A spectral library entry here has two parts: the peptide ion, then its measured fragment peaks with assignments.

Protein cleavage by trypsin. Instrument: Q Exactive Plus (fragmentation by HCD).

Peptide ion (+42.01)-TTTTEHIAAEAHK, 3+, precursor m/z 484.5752
102.05 12 (Imm-E)
110.07 100 (Imm-H)
116.07 23 (a1)
120.08 22
129.10 69 (y1-18)
130.09 35 (y1-17)
136.08 26
144.07 27 (b1)
147.11 34 (y1)
157.10 14
171.11 20
173.09 13 (int. AE-28)
175.11 15 (int. TT-28)
185.09 11 (int. TT-18)
192.08 11
201.09 10 (int. AE)
203.10 12 (int. TT)
225.16 13
227.10 15 (b2-18)
266.16 10 (y2-18)
270.18 27
284.17 14 (y2)
332.19 16
339.15 18
355.21 12 (y3)
368.15 11 (int. TEH)
438.74 18 (y8^2)
544.27 20
553.78 19 (y10^2)
555.29 24 (y5)
601.29 61
604.31 20 (y11^2)
608.31 14 (y6-18)
626.32 59 (y6)
653.33 12
655.33 11
677.29 10
700.36 43
739.41 21 (y7)
856.45 27
Certainty: very high, 99%

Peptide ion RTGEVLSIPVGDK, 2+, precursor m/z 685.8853
110.07 41
120.08 48
129.10 90 (y1-18)
130.09 35 (y1-17)
136.08 57
147.11 63 (y1)
169.13 12 (int. PV-28)
173.13 30 (int. LS-28)
175.12 12
183.08 17
185.16 16 (int. VL-28)
197.13 14 (int. PV)
200.10 73
201.12 20 (int. LS)
213.16 18 (int. VL)
215.14 15
242.15 13
251.10 15
257.14 13
262.14 20 (y2)
313.19 26
319.16 58 (y3)
342.20 16 (int. EVL)
369.17 24 (int. PVGD)
515.28 100 (y5)
516.29 15
533.27 13
648.29 16
677.38 14
725.39 15 (b7-18)
743.40 29 (b7)
795.36 17
828.49 76 (a8)
856.49 80 (b8)
958.42 25
1024.62 20 (a10)
1052.61 24 (b10)
1057.50 13
1170.58 12
1224.65 19 (b12)
Certainty: very high, 99%

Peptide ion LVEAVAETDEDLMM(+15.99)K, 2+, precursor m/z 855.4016
120.08 40
129.10 85 (y1-18)
130.05 20
130.09 33 (y1-17)
136.08 100
143.12 31
147.08 33
147.11 55 (y1)
159.07 20
171.11 29
185.16 81 (a2)
201.09 36
201.12 27
213.16 69 (b2)
217.08 18
228.13 17
229.12 17
244.16 37
262.14 20
274.10 20
294.15 21 (y2)
300.15 42 (int. VEA)
314.17 18
342.20 38 (b3)
357.14 24
413.24 81 (b4)
456.21 20
562.25 24
783.43 18
827.41 20
925.43 20
979.45 18
998.41 34 (y8)
1063.47 18
1072.50 17
1127.47 19
1134.50 39 (y10-64)
1198.49 42 (y10)
1233.56 18 (y11-64)
1235.56 28
Certainty: high, 90%
Next best: LVEAVAETDEDLM(+15.99)MK [very low, 5%]

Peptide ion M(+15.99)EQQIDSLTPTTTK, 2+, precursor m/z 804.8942
129.10 19 (y1-18)
130.08 6 (y1-17)
147.11 15 (y1)
213.08 7 (b2-64)
240.10 8
244.16 9
248.16 7 (y2)
249.09 13 (a2)
257.12 12 (int. QQ)
259.07 9 (b2-18)
277.08 17 (b2)
282.14 7
313.11 6
341.14 14 (b3-64)
349.20 12 (y3)
381.22 8 (y7^2)
387.13 8 (b3-18)
402.24 8
405.14 33 (b3)
407.23 19
422.17 14
463.25 8
516.17 8 (b4-17)
529.29 9 (y5-18)
533.20 31 (b4)
547.31 100 (y5)
648.35 19 (y6)
658.34 13 (y12-17^2)
761.43 20 (y7)
787.40 15
788.39 6
848.47 24 (y8)
849.46 7
945.46 11
963.49 81 (y9)
1076.58 31 (y10)
1077.56 11
1186.61 6 (y11-18)
1187.60 12 (y11-17)
1204.65 7 (y11)
Certainty: very high, 99%

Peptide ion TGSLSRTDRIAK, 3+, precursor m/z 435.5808
98.98 24
110.07 13
112.09 7 (Imm-R-17)
113.07 10
120.08 10
129.10 39 (y1-18)
130.09 15 (y1-17)
131.08 34 (a2)
136.08 12
147.11 24 (y1)
157.11 7
159.08 40 (b2)
173.13 8
175.12 21
210.95 8
225.10 14
412.27 8
417.24 7
426.25 19
429.58 7 (prec-18^3)
437.23 7
466.27 11
473.77 13 (y8^2)
487.34 16 (y4)
509.79 38
529.29 14
530.32 20 (y9^2)
538.30 53
564.83 18 (y10-18^2)
565.32 19 (y10-17^2)
573.83 68 (y10^2)
584.83 7
593.34 33 (y11-18^2)
602.34 100 (y11^2)
622.34 6
623.35 7
641.37 8
712.41 10
717.34 9
809.46 8
Certainty: very high, 99%